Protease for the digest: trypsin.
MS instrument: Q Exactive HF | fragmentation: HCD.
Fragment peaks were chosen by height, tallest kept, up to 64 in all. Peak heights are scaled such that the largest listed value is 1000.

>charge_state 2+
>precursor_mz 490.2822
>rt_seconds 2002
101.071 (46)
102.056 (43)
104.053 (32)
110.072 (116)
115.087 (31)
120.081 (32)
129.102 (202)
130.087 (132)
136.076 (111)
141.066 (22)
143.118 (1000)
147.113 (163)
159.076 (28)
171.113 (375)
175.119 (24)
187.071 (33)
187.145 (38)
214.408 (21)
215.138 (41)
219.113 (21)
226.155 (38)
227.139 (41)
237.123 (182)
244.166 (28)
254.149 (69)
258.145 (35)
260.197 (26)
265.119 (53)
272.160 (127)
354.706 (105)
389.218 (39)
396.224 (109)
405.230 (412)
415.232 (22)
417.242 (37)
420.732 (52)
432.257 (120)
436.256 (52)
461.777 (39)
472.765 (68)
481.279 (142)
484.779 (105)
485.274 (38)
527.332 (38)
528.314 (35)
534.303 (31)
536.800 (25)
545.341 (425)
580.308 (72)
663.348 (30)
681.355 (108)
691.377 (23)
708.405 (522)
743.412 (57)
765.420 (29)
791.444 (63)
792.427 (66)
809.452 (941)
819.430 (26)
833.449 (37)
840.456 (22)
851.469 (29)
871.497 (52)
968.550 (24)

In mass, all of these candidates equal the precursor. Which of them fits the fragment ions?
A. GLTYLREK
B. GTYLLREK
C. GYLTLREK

Option: A; peptide: GLTYLREK. How many b and y ions match? 11 for A, 6 for B and 5 for C.

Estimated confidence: 99%
Peaks accounted for: 102.056 (imm(E)); 129.102 (y1-18); 130.087 (y1-17); 136.076 (imm(Y)); 143.118 (a2); 147.113 (y1); 171.113 (b2); 187.145 (int LT-28); 215.138 (int LT); 237.123 (int TY-28); 244.166 (a3); 254.149 (b3-18); 258.145 (y2-18); 265.119 (int TY); 272.160 (b3); 354.706 (y5^2); 396.224 (y6-18^2); 405.230 (y6^2); 415.232 (y3-17); 432.257 (y3); 461.777 (y7^2); 481.279 (precursor-18^2); 527.332 (y4-18); 528.314 (y4-17); 534.303 (int TYLR); 545.341 (y4); 691.377 (y5-17); 708.405 (y5); 791.444 (y6-18); 792.427 (y6-17); 809.452 (y6); 833.449 (b7)